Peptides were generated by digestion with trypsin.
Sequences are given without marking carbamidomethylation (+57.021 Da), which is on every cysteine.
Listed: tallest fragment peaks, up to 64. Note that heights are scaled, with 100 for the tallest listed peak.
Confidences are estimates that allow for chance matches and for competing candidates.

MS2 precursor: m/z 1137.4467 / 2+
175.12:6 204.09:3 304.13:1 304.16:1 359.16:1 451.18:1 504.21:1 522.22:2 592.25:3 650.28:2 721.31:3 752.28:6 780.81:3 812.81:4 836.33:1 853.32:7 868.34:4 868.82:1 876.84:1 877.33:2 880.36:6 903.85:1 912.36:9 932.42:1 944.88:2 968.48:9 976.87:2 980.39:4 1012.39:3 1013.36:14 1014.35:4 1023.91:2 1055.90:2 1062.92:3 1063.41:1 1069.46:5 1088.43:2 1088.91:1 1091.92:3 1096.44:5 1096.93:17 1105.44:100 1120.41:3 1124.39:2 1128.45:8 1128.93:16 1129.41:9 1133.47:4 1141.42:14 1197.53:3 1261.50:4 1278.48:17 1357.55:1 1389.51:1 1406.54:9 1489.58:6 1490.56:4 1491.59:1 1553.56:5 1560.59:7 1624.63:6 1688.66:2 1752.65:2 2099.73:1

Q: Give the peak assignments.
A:
y1: 175.12
b3-18: 304.13
y2: 304.16
SAEA internal: 359.16
b4: 451.18
b5-18: 504.21
b5: 522.22
y4: 592.25
b6: 650.28
b7: 721.31
y5: 752.28
y12-64^2: 780.81
y12^2: 812.81
y6: 853.32
b8: 868.34
y13^2: 876.84
y13^2 iso1: 877.33
y14-64^2: 880.36
y14-17^2: 903.85
y14^2: 912.36
y15-64^2: 944.88
y15^2: 976.87
y16-64^2: 980.39
y16^2: 1012.39
y7: 1013.36
y17-64^2: 1023.91
y17^2: 1055.90
precursor-64^2: 1105.44
y8-17: 1124.39
precursor-18^2: 1128.45
precursor-17^2: 1128.93
b10: 1133.47
y8: 1141.42
b11-64: 1197.53
b11: 1261.50
y9: 1278.48
b12-64: 1357.55
y10-17: 1389.51
y10: 1406.54
y11-64: 1489.58
y11: 1553.56
y12: 1624.63
y13-64: 1688.66
y13: 1752.65
b17: 2099.73

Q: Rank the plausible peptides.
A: YSAEAQAM[Oxidation]QHQCTCCQER [confident]